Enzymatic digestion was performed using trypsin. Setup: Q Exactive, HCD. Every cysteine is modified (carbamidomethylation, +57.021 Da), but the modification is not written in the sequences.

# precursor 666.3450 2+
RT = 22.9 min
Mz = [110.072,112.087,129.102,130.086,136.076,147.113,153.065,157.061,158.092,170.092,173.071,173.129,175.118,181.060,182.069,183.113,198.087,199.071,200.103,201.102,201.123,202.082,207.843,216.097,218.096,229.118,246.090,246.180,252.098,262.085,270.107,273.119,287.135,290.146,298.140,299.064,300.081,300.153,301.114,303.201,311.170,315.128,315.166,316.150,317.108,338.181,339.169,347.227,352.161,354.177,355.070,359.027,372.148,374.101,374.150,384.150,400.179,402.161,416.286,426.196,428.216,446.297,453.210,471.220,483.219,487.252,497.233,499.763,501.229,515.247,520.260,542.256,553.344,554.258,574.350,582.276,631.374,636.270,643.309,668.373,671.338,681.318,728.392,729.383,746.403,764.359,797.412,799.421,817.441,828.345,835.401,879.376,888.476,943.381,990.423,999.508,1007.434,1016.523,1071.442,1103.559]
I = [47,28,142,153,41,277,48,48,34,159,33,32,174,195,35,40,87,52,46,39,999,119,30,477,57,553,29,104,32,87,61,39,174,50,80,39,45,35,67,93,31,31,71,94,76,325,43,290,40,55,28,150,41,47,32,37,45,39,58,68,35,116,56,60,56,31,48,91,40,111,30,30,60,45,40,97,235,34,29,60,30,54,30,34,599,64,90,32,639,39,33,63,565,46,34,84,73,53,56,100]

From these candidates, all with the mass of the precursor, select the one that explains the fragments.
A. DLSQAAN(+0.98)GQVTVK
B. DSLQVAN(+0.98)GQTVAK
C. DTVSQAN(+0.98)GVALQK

Answer A: DLSQAAN(+0.98)GQVTVK. The matched b and y ions number 14 for A, 4 for B and 3 for C.

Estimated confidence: 99%
Peak assignments: 147.113 = y1; 246.180 = y2; 347.227 = y3; 446.297 = y4; 574.350 = y5; 631.374 = y6; 746.403 = y7; 817.441 = y8; 888.476 = y9; 1016.523 = y10; 1103.559 = y11; 229.118 = b2; 316.150 = b3; 515.247 = b5; 129.102 = y1-18; 130.086 = y1-17; 728.392 = y7-18; 729.383 = y7-17; 799.421 = y8-18; 999.508 = y10-17; 499.763 = y10-18^2; 298.140 = b3-18; 426.196 = b4-18; 497.233 = b5-18; 201.123 = a2; 487.252 = a5; 198.087 = int(SQ-18); 200.103 = int(QA); 216.097 = int(SQ); 287.135 = int(SQA); 301.114 = int(N(+0.98)GQ); 315.128 = int(AAN(+0.98)G); 372.148 = int(AN(+0.98)GQ); 400.179 = int(N(+0.98)GQV)